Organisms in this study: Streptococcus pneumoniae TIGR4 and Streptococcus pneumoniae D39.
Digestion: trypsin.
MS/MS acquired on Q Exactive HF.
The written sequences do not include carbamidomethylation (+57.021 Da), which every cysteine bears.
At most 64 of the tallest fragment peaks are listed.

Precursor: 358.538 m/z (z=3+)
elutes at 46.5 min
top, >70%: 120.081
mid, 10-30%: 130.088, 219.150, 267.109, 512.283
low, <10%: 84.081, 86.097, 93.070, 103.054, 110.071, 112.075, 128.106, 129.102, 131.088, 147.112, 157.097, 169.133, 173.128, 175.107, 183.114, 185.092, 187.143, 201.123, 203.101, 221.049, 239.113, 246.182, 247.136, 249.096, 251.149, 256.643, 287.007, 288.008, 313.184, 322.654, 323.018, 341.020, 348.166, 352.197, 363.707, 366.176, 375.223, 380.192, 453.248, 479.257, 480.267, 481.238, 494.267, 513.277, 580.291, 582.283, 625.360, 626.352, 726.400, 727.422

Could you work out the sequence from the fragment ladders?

The precursor ion (m/z 358.538, charge 3+) has a neutral mass of 1072.592 Da.

Start at 19.018 (water plus a proton) and follow the y series from the C-terminus:
y1 147.112: +128.094 = K
y2 246.182: +99.070 = V
y3 375.223: +129.041 = E
y4 512.283: +137.060 = H
y5 625.360: +113.077 = L/I
y6 726.400: +101.040 = T
How far from the last y ion to MH+? 347.20 = unidentified residues

These singly charged ions give only part of the sequence: <gap 347.20>TLHEVK. L stands for leucine or isoleucine, which have the same mass.

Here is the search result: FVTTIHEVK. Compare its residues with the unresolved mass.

FVT weighs 347.185, for the gap of 347.20.
The whole peptide comes to 1072.592 Da, against 1072.592 measured.

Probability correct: 99%
Annotation:
m/z 120.08: imm F
m/z 130.09: y_1-NH3+
m/z 219.15: a_2+
m/z 267.11: HE internal
m/z 512.28: y_4+
m/z 110.07: imm H
m/z 84.08: imm K-NH3
m/z 380.19: IHE internal
m/z 147.11: y_1+
m/z 86.10: imm L/I
m/z 175.11: TT-CO internal
m/z 348.17: HEV-H2O internal
m/z 129.10: y_1-H2O+
m/z 625.36: y_5+
m/z 366.18: HEV internal
m/z 251.15: IH internal
m/z 246.18: y_2+
m/z 481.24: TIHE internal
m/z 256.64: y_4++
m/z 203.10: TT internal
m/z 173.13: VT-CO internal
m/z 352.20: TIH internal
m/z 249.10: HE-H2O internal
m/z 375.22: y_3+
m/z 185.09: TT-H2O internal
m/z 726.40: y_6+
m/z 494.27: y_4-H2O+
m/z 201.12: VT internal
m/z 239.11: HE-CO internal
m/z 363.71: y_6++
m/z 313.18: y_5++
m/z 479.26: IHEV internal